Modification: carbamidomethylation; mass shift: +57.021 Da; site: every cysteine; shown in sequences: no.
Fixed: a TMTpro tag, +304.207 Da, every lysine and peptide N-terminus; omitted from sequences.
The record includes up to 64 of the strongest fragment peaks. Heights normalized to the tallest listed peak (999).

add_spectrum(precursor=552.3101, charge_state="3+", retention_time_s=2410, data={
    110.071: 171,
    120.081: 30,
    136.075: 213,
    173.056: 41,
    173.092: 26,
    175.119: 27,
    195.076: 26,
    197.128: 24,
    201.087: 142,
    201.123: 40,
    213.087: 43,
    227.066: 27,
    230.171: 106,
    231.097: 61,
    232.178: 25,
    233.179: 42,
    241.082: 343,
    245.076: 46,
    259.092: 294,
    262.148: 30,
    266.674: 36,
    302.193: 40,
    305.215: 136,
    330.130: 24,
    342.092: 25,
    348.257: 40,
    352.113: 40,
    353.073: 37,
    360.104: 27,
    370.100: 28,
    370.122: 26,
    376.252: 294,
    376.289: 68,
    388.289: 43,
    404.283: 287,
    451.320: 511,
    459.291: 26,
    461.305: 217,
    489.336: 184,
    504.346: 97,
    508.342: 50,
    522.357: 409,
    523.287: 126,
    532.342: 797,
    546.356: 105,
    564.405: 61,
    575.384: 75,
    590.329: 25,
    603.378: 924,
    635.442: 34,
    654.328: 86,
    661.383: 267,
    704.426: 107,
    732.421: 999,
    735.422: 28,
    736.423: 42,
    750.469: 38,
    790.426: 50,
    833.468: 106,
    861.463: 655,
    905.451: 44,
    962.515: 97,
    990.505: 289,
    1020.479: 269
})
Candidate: ALGDEDDLAK
Certainty: almost certain, 99%
Not ruled out: none found
From protein: Myotubularin-related protein 12 (MTMR12, Q9C0I1) | Taxon: Homo sapiens | Measured neutral mass: 1653.908 Da
Matched peaks: 305.22 -> cleaved tag | 342.09 -> internal DED-H2O | 348.26 -> a1 | 360.10 -> internal DED | 376.25 -> b1 | 451.32 -> y1 | 489.34 -> b2 | 504.35 -> y2-H2O | 522.36 -> y2 | 546.36 -> b3 | 635.44 -> y3 | 661.38 -> b4 | 750.47 -> y4 | 790.43 -> b5 | 905.45 -> b6 | 1020.48 -> b7

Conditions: The sample comes from Homo sapiens. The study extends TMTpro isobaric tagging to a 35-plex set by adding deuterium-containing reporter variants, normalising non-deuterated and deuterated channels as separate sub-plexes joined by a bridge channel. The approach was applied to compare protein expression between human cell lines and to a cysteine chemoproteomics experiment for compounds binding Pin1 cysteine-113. Cell lysis in 8 M urea/EPPS, reduction (TCEP), alkylation (iodoacetamide), chloroform-methanol precipitation, Lys-C/trypsin digestion, TMTpro/TMTproD labelling with bridge channel, pooling, Sep-Pak desalting; Orbitrap Exploris 480 / Eclipse LC-MS/MS. The proteins had been digested by trypsin. Peptide fragmentation: HCD.